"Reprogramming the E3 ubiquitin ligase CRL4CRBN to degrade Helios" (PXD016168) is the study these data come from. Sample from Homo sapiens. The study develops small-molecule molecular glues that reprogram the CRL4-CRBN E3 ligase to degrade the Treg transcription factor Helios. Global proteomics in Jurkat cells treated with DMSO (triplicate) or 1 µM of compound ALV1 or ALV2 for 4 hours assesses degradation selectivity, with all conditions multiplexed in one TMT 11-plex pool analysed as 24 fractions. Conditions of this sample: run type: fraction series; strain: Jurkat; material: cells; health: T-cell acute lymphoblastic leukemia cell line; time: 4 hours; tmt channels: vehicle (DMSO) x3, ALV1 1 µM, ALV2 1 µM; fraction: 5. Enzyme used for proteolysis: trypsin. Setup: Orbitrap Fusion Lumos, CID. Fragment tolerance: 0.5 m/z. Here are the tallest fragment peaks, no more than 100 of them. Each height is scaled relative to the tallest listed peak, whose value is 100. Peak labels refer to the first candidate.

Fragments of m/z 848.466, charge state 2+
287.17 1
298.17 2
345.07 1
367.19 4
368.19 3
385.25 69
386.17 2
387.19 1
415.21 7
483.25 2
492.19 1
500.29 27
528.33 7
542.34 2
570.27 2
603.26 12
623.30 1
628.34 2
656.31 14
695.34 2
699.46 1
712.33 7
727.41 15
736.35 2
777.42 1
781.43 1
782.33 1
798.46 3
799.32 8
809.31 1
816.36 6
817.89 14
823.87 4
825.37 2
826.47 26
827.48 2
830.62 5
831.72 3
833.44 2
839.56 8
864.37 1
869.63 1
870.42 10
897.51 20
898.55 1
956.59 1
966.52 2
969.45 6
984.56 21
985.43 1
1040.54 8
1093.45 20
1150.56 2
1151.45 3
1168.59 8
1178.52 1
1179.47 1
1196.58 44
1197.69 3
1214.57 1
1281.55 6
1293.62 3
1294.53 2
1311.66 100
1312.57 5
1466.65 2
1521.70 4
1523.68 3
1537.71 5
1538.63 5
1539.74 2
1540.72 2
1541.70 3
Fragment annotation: 385.25 = y3 +PIR | 712.33 = y6 +PDD | 799.32 = y7 +S | 870.42 = y8 +A | 969.45 = y9 +V | 1040.54 = y10 +A | 1168.59 = y11 +Q | 1281.55 = y12 +I | 287.17 = b1 +[TMT6plex]-G | 415.21 = b2 +Q | 528.33 = b3 +I | 656.31 = b4 +Q | 727.41 = b5 +A | 826.47 = b6 +V | 897.51 = b7 +A | 984.56 = b8 +S | 1196.58 = b10 +PD | 1311.66 = b11 +D | 1521.70 = b13 +PI | 367.19 = y3-H2O | 483.25 = y4-NH3 | 695.34 = y6-NH3 | 1150.56 = y11-H2O | 966.52 = b8-H2O | 1293.62 = b11-H2O | 798.46 = a6 | 500.29 = y4 or a3 | 839.56 = precursor-H2O²⁺ | 386.17 = y3 iso1 | 827.48 = b6 iso1 | 898.55 = b7 iso1 | 985.43 = b8 iso1 | 1197.69 = b10 iso1 | 1312.57 = b11 iso1
Possible sequences:
1. [TMT6plex]-GQIQAVASPDDPIR [99%]
Modified residues: a TMT 6/10/11-plex tag on the N-terminus; Molecular formula: C70[13C]4H123N20[15N]O24; Theoretical neutral mass: 1694.9154 Da; Intensity explained: 78%; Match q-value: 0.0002; Protein match: T-complex protein 11-like protein 1 (TCP11L1, Q9NUJ3); Neutral mass: 1694.917 Da; Residues the ladder does not order: P9-D10, P12-I13